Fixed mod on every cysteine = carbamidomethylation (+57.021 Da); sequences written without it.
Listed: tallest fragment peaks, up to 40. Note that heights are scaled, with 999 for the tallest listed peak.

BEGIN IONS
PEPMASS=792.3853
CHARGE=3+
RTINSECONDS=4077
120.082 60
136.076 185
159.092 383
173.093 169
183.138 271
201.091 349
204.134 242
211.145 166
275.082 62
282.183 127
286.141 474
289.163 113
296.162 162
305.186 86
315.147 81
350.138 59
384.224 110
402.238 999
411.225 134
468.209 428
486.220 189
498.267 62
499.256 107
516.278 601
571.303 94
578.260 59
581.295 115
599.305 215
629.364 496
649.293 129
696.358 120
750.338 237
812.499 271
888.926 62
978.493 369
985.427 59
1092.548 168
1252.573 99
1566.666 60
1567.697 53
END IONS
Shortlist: {"EALGDLPIAENCNWYINPTGK": 0.99}
Chemical formula: C105H159N27O34S | Calculated monoisotopic mass: 2374.1263 Da | Precursor error: +3.2 ppm | Intensity explained: 77% | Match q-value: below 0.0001 | Source protein: Methionine adenosyltransferase (metK, Q57AA5) | Residues: 243-263 | Residues the ladder does not order: E1-A2, L3-D5, I8-N11, N13-Y15, G20-K21
Ions assigned:
immonium Y	136.076
immonium W	159.092
a2	173.093
b2	201.091
y2	204.134
internal LP	211.145
internal NC	275.082
internal PIA	282.183
internal LGD	286.141
b3-H2O	296.162
y3	305.186
y4-H2O	384.224
y4	402.238
internal PIAE	411.225
b5-H2O	468.209
b5	486.220
y5-H2O	498.267
y5-NH3	499.256
y5	516.278
b6-H2O	581.295
b6	599.305
y6	629.364
b7	696.358
y15++	888.926
y9	1092.548
y10	1252.573

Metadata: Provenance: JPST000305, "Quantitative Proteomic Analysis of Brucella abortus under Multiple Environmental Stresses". The sample derives from Brucella abortus. Cells were washed, sonicated in lysis buffer, then proteins were reduced, alkylated and trypsin-digested in solution. Nano-LC C18, 195 min gradient, Q Exactive HF, data-dependent top-15 HCD, label-free quantification with Proteome Discoverer/SEQUEST. Experimental condition: strain: 104-M; material: cells. Protease used: trypsin.